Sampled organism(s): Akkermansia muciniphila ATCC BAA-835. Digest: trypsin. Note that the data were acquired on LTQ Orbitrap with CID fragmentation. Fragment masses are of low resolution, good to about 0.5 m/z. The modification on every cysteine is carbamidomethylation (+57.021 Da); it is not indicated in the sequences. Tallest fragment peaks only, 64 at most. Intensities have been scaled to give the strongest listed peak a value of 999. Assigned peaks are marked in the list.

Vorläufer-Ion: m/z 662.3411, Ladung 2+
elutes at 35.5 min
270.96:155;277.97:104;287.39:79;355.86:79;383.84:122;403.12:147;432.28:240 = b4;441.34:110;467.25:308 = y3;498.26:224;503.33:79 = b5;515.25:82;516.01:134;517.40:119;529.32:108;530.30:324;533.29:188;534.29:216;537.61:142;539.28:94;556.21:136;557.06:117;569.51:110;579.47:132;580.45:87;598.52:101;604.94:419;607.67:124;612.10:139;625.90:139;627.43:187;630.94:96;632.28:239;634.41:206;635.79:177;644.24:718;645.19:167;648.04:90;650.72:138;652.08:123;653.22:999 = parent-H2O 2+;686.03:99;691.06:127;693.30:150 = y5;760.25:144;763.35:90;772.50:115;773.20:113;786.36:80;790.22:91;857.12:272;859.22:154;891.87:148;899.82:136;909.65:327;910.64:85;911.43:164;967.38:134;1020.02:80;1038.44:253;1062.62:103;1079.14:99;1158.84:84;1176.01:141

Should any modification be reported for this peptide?
No.

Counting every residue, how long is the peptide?
Number of residues: 11.

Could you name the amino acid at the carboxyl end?
Arginine, i.e. R.

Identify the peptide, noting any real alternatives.
1. ACTVAQLIEYR 0.90